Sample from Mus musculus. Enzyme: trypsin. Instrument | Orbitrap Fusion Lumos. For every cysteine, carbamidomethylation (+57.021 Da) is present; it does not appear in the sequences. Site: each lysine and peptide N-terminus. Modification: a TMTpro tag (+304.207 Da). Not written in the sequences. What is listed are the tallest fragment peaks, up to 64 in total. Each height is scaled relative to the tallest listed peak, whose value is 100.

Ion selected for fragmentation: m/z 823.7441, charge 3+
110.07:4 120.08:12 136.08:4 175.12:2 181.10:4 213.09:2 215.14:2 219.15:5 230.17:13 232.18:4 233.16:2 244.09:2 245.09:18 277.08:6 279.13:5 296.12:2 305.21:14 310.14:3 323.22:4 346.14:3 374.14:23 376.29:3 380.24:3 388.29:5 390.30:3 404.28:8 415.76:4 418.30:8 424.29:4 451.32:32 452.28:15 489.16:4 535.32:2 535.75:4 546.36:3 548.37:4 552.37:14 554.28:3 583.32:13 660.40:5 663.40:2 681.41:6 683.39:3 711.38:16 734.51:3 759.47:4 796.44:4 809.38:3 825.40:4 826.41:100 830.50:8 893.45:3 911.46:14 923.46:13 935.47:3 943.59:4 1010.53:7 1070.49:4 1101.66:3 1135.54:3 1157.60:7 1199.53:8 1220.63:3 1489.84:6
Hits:
1. FMQDPM[Oxidation]EIFVDDETK - 99%
Modified residues: oxidation on M6
Calculated monoisotopic mass: 2468.2100 Da
Share of listed intensity explained: 70%
Backbone bonds with an ion: 14 of 14
Protein match: Spliceosome RNA helicase Ddx39b (Ddx39b, Q9Z1N5)
Position in protein: 242-256
Organism: Mus musculus
Order taken from the database: none
Interpreted peaks: 120.08 Imm-F, 213.09 internal DP, 244.09 internal QD, 245.09 internal PM[Oxidation], 277.08 internal M[Oxidation]E, 305.21 whole tag, 374.14 internal PM[Oxidation]E, 424.29 a1, 451.32 y1, 452.28 b1, 489.16 internal DPM[Oxidation]E, 552.37 y2, 583.32 b2, 663.40 y3-H2O, 681.41 y3, 683.39 a3, 711.38 b3, 796.44 y4, 809.38 b4-NH3, 826.41 b4, 893.45 y5-H2O, 911.46 y5, 923.46 b5, 1010.53 y6, 1070.49 b6, 1135.54 b7-CH4SO, 1157.60 y7, 1199.53 b7